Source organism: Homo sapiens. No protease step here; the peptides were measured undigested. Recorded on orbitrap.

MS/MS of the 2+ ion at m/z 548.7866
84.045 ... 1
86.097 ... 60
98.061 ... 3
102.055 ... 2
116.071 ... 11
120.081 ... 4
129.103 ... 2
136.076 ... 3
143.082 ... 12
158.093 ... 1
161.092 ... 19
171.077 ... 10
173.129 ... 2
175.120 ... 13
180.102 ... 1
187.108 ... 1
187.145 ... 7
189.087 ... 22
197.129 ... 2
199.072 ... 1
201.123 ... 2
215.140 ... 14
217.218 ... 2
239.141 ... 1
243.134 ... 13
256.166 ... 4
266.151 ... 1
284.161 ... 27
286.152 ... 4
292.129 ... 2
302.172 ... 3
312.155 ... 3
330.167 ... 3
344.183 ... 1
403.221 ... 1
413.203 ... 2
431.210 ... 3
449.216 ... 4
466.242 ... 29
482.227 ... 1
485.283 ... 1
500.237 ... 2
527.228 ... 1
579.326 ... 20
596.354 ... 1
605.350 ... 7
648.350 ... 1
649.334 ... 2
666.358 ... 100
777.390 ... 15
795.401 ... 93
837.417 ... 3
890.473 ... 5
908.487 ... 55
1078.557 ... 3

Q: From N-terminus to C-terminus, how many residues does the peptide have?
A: 9 residues in total.

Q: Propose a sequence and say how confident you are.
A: STLESIYQR
Assignment confidence: secure, 99%
Next best: none in contention

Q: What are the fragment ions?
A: y1 at 175.120; y3 at 466.242; y4 at 579.326; y5 at 666.358; y6 at 795.401; y7 at 908.487; b2 at 189.087; b3 at 302.172; b4 at 431.210; y1-NH3 at 158.093; y2-NH3 at 286.152; y3-NH3 at 449.216; y5-H2O at 648.350; y5-NH3 at 649.334; y6-H2O at 777.390; y7-H2O at 890.473; b2-H2O at 171.077; b3-H2O at 284.161; b4-H2O at 413.203; b5-H2O at 500.237; a2 at 161.092; a4 at 403.221; internal SI-CO at 173.129; internal TL-CO at 187.145; internal TL-H2O at 197.129; internal SI at 201.123; internal TL at 215.140; internal LE at 243.134; internal YQ at 292.129; internal LES-H2O at 312.155; internal LES at 330.167; internal TLE at 344.183; immonium E-H2O at 84.045; immonium L/I at 86.097; immonium E at 102.055; immonium Y at 136.076